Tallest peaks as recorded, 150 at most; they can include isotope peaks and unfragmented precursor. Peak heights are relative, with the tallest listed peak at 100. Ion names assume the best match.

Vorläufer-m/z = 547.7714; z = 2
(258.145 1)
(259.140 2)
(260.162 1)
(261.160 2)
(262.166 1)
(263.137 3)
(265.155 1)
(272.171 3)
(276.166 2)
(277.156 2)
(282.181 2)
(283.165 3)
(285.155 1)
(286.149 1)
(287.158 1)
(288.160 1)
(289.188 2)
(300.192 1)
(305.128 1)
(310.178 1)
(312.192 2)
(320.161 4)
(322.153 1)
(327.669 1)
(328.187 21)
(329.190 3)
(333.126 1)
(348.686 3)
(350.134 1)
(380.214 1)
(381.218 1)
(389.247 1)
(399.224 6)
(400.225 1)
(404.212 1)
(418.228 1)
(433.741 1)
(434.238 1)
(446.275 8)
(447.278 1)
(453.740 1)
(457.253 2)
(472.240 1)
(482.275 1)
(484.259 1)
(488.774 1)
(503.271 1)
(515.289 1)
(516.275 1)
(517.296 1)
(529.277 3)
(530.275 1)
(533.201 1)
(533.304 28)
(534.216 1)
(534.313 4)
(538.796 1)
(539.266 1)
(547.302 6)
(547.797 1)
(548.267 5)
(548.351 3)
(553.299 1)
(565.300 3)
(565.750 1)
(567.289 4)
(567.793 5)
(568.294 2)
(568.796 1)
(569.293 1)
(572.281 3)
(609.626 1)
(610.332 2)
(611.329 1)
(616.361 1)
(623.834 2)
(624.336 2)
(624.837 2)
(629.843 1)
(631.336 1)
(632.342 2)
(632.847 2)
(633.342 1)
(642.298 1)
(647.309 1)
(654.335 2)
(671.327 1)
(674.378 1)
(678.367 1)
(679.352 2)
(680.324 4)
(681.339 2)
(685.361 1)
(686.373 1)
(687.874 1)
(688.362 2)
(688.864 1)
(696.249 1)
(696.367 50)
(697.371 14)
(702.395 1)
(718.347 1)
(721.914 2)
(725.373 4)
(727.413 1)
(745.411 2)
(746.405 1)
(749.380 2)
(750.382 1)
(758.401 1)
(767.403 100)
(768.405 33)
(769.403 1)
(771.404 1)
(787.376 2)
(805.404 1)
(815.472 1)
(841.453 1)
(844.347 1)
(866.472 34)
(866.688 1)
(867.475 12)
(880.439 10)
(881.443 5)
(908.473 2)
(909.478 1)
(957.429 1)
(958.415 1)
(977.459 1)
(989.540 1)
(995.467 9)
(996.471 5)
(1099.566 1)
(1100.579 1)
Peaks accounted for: 289.19 [y3], 300.19 [a3], 310.18 [b3-H2O], 328.19 [b3], 329.19 [b3 13C], 418.23 [y4], 565.30 [y5], 680.32 [y6], 880.44 [y8], 881.44 [y8 13C], 977.46 [y9-H2O], 995.47 [y9], 996.47 [y9 13C]
Candidate: VDLSDFEAAK
Probability correct: 0.90
Modified residues: none
Monoisotopic mass: 1093.5292 Da
Bond coverage: 7 of 9
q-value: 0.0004
From protein: ATP-dependent zinc metalloprotease FtsH (ftsH, Q1D491)
Position in protein: 383-392
Likely interfering peptide: AGGHFGEMGLIDNAPR (3+, m/z 547.93): 272.17 [y2], 457.25 [y4], 572.28 [y5], 685.36 [y6], 957.43 [b10]

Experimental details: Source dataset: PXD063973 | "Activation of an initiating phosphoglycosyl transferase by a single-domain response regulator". Sample source (organism): Myxococcus xanthus DK 1622. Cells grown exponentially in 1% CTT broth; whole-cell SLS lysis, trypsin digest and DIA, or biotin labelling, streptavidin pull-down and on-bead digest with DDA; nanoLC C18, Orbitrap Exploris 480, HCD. Sample conditions: strain: DK1622 background; material: cells. The digestion used trypsin. The fragmentation method was HCD, and the measurements were made on Orbitrap Exploris 480.